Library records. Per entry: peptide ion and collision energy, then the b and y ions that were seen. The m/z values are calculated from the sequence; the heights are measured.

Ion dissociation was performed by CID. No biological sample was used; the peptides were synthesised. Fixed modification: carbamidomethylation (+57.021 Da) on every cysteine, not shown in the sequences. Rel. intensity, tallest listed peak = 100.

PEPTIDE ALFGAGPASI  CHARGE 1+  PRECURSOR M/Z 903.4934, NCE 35
mz 387.224 abund 24 "y4"
mz 444.245 abund 36 "y5"
mz 460.255 abund 3 "b5"
mz 515.282 abund 9 "y6"
mz 517.277 abund 9 "b6"
mz 572.304 abund 42 "y7"
mz 614.330 abund 6 "b7"
mz 685.367 abund 47 "b8"
mz 719.372 abund 54 "y8"
mz 772.399 abund 100 "b9"
mz 832.456 abund 2 "y9"

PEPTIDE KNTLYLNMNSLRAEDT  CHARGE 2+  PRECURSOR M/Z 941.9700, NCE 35
mz 457.277 abund 2 "b4"
mz 591.273 abund 8 "y5"
mz 620.340 abund 4 "b5"
mz 704.357 abund 6 "y6"
mz 713.835 abund 3 "y12 2+"
mz 724.888 abund 7 "b12 2+"
mz 733.424 abund 6 "b6"
mz 760.406 abund 6 "b13 2+"
mz 791.389 abund 9 "y7"
mz 820.901 abund 1 "y14 2+"
mz 824.927 abund 29 "b14 2+"
mz 847.467 abund 6 "b7"
mz 877.923 abund 2 "y15 2+"
mz 882.441 abund 100 "b15 2+"
mz 905.432 abund 14 "y8"
mz 978.508 abund 3 "b8"
mz 1036.473 abund 9 "y9"
mz 1092.551 abund 3 "b9"
mz 1150.516 abund 25 "y10"
mz 1179.583 abund 1 "b10"
mz 1263.600 abund 23 "y11"
mz 1292.667 abund 4 "b11"
mz 1426.663 abund 19 "y12"
mz 1448.768 abund 1 "b12"
mz 1539.747 abund 5 "y13"
mz 1640.795 abund 7 "y14"
mz 1754.838 abund 6 "y15"

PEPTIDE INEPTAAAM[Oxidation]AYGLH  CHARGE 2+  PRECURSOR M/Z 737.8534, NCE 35
mz 228.134 abund 5 "b2"
mz 326.182 abund 14 "y3"
mz 357.177 abund 23 "b3"
mz 489.246 abund 10 "y4"
mz 511.242 abund 2 "y10 2+"
mz 555.277 abund 3 "b5"
mz 560.283 abund 68 "y5"
mz 624.290 abund 27 "y12 2+"
mz 626.314 abund 13 "b6"
mz 681.311 abund 10 "y13 2+"
mz 697.352 abund 17 "b7"
mz 707.318 abund 20 "y6"
mz 768.389 abund 6 "b8"
mz 778.355 abund 43 "y7"
mz 849.392 abund 41 "y8"
mz 915.424 abund 5 "b9"
mz 920.429 abund 14 "y9"
mz 986.461 abund 5 "b10"
mz 1021.477 abund 7 "y10"
mz 1118.530 abund 100 "y11"
mz 1149.525 abund 13 "b11"
mz 1247.573 abund 12 "y12"
mz 1319.630 abund 4 "b13"

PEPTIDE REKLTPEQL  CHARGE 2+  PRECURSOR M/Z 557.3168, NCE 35
mz 260.160 abund 20 "y2"
mz 286.151 abund 7 "b2"
mz 363.219 abund 2 "b6 2+"
mz 389.203 abund 2 "y3"
mz 414.246 abund 11 "b3"
mz 414.745 abund 5 "y7 2+"
mz 427.740 abund 11 "b7 2+"
mz 486.256 abund 95 "y4"
mz 491.769 abund 77 "b8 2+"
mz 527.330 abund 30 "b4"
mz 587.304 abund 21 "y5"
mz 628.378 abund 100 "b5"
mz 700.388 abund 2 "y6"
mz 725.430 abund 3 "b6"
mz 828.483 abund 2 "y7"
mz 854.473 abund 53 "b7"
mz 957.525 abund 1 "y8"
mz 982.532 abund 1 "b8"

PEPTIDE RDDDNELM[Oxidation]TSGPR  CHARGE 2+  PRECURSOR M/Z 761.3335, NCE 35
mz 387.162 abund 29 "b3"
mz 502.189 abund 100 "b4"
mz 503.201 abund 29 "b8 2+"
mz 745.275 abund 29 "b6"
mz 1020.478 abund 71 "y9"
mz 1135.505 abund 29 "y10"

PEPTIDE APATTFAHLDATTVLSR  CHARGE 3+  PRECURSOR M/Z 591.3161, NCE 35
mz 240.134 abund 2 "b3"
mz 262.151 abund 2 "y2"
mz 341.182 abund 2 "b4"
mz 375.235 abund 8 "y3"
mz 399.201 abund 6 "b8 2+"
mz 442.230 abund 2 "b5"
mz 455.743 abund 4 "b9 2+"
mz 474.303 abund 7 "y4"
mz 488.277 abund 1 "y9 2+"
mz 513.256 abund 10 "b10 2+"
mz 548.775 abund 8 "b11 2+"
mz 556.807 abund 4 "y10 2+"
mz 575.351 abund 9 "y5"
mz 599.299 abund 1 "b12 2+"
mz 660.335 abund 1 "b7"
mz 665.859 abund 7 "y12 2+"
mz 676.399 abund 9 "y6"
mz 699.357 abund 2 "b14 2+"
mz 716.383 abund 26 "y13 2+"
mz 747.436 abund 8 "y7"
mz 755.899 abund 1 "b15 2+"
mz 766.907 abund 49 "y14 2+"
mz 797.394 abund 3 "b8"
mz 802.426 abund 100 "y15 2+"
mz 850.952 abund 9 "y16 2+"
mz 862.463 abund 12 "y8"
mz 975.547 abund 5 "y9"
mz 1112.606 abund 1 "y10"

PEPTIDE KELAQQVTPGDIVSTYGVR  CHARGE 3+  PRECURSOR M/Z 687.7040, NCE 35
mz 274.187 abund 3 "y2"
mz 285.666 abund 1 "b5 2+"
mz 331.209 abund 14 "y3"
mz 349.695 abund 2 "b6 2+"
mz 371.229 abund 4 "b3"
mz 399.229 abund 5 "b7 2+"
mz 442.266 abund 7 "b4"
mz 447.756 abund 3 "y8 2+"
mz 449.753 abund 16 "b8 2+"
mz 494.272 abund 18 "y4"
mz 498.280 abund 2 "b9 2+"
mz 526.790 abund 2 "b10 2+"
mz 570.325 abund 8 "b5"
mz 582.306 abund 100 "y11 2+"
mz 584.304 abund 13 "b11 2+"
mz 595.320 abund 21 "y5"
mz 632.830 abund 34 "y12 2+"
mz 640.846 abund 43 "b12 2+"
mz 682.352 abund 44 "y6"
mz 698.383 abund 5 "b6"
mz 733.896 abund 24 "b14 2+"
mz 746.394 abund 7 "y14 2+"
mz 781.420 abund 50 "y7"
mz 784.420 abund 13 "b15 2+"
mz 797.452 abund 19 "b7"
mz 810.423 abund 5 "y15 2+"
mz 845.942 abund 3 "y16 2+"
mz 865.952 abund 16 "b16 2+"
mz 894.504 abund 14 "y8"
mz 898.499 abund 53 "b8"
mz 902.484 abund 1 "y17 2+"
mz 943.997 abund 14 "b18 2+"
mz 967.005 abund 7 "y18 2+"
mz 1009.531 abund 3 "y9"
mz 1052.573 abund 2 "b10"
mz 1066.553 abund 3 "y10"
mz 1163.605 abund 19 "y11"
mz 1167.600 abund 4 "b11"
mz 1264.653 abund 4 "y12"

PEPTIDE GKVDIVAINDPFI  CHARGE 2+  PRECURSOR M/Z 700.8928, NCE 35
mz 279.170 abund 5 "y2"
mz 285.192 abund 1 "b3"
mz 342.208 abund 2 "b7 2+"
mz 376.223 abund 48 "y3"
mz 398.750 abund 7 "b8 2+"
mz 400.219 abund 6 "b4"
mz 455.771 abund 10 "b9 2+"
mz 491.250 abund 23 "y4"
mz 513.303 abund 38 "b5"
mz 561.811 abund 7 "b11 2+"
mz 605.293 abund 78 "y5"
mz 612.372 abund 87 "b6"
mz 635.346 abund 36 "b12 2+"
mz 672.382 abund 34 "y12 2+"
mz 683.409 abund 88 "b7"
mz 718.377 abund 37 "y6"
mz 789.414 abund 72 "y7"
mz 796.493 abund 100 "b8"
mz 888.483 abund 29 "y8"
mz 910.536 abund 21 "b9"
mz 1001.567 abund 3 "y9"
mz 1025.563 abund 48 "b10"
mz 1116.594 abund 2 "y10"
mz 1122.615 abund 3 "b11"
mz 1215.662 abund 4 "y11"
mz 1269.684 abund 2 "b12"

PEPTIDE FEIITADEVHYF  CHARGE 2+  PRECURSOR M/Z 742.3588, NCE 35
mz 277.118 abund 3 "b2"
mz 329.150 abund 6 "y2"
mz 390.202 abund 36 "b3"
mz 466.208 abund 30 "y3"
mz 491.219 abund 6 "y8 2+"
mz 503.286 abund 20 "b4"
mz 565.277 abund 16 "y4"
mz 578.288 abund 6 "b10 2+"
mz 604.334 abund 16 "b5"
mz 659.819 abund 32 "b11 2+"
mz 668.825 abund 17 "y11 2+"
mz 675.371 abund 20 "b6"
mz 694.320 abund 20 "y5"
mz 790.398 abund 10 "b7"
mz 809.346 abund 47 "y6"
mz 880.384 abund 59 "y7"
mz 919.441 abund 9 "b8"
mz 981.431 abund 100 "y8"
mz 1018.509 abund 20 "b9"
mz 1094.515 abund 36 "y9"
mz 1155.568 abund 13 "b10"
mz 1318.631 abund 3 "b11"

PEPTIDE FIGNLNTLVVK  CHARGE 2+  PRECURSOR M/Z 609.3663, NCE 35
mz 246.181 abund 5 "y2"
mz 261.160 abund 14 "b2"
mz 318.181 abund 3 "b3"
mz 345.250 abund 7 "y3"
mz 432.224 abund 4 "b4"
mz 450.779 abund 1 "y8 2+"
mz 458.334 abund 4 "y4"
mz 479.290 abund 4 "y9 2+"
mz 545.308 abund 22 "b5"
mz 559.381 abund 11 "y5"
mz 659.351 abund 2 "b6"
mz 673.424 abund 24 "y6"
mz 760.399 abund 3 "b7"
mz 786.508 abund 16 "y7"
mz 873.483 abund 2 "b8"
mz 900.551 abund 7 "y8"
mz 957.573 abund 100 "y9"
mz 972.551 abund 6 "b9"
mz 1070.657 abund 2 "y10"
mz 1071.620 abund 6 "b10"

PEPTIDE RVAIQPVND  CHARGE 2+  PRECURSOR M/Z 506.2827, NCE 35
mz 248.088 abund 24 "y2"
mz 256.177 abund 1 "b2"
mz 327.214 abund 2 "b3"
mz 333.208 abund 2 "b6 2+"
mz 382.742 abund 14 "b7 2+"
mz 440.298 abund 54 "b4"
mz 444.209 abund 77 "y4"
mz 568.357 abund 100 "b5"
mz 572.267 abund 15 "y5"
mz 685.352 abund 1 "y6"
mz 764.478 abund 43 "b7"
mz 878.521 abund 2 "b8"

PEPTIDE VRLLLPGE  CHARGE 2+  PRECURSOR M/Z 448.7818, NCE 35
mz 148.060 abund 1 "y1"
mz 205.082 abund 1 "y2"
mz 302.135 abund 92 "y3"
mz 346.745 abund 5 "b6 2+"
mz 415.219 abund 12 "y4"
mz 482.345 abund 14 "b4"
mz 595.429 abund 100 "b5"
mz 749.503 abund 4 "b7"

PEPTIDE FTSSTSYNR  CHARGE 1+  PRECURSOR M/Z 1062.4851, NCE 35
mz 452.225 abund 39 "y3"
mz 539.257 abund 84 "y4"
mz 640.305 abund 66 "y5"
mz 727.337 abund 100 "y6"
mz 814.369 abund 84 "y7"
mz 888.373 abund 33 "b8"
mz 915.417 abund 61 "y8"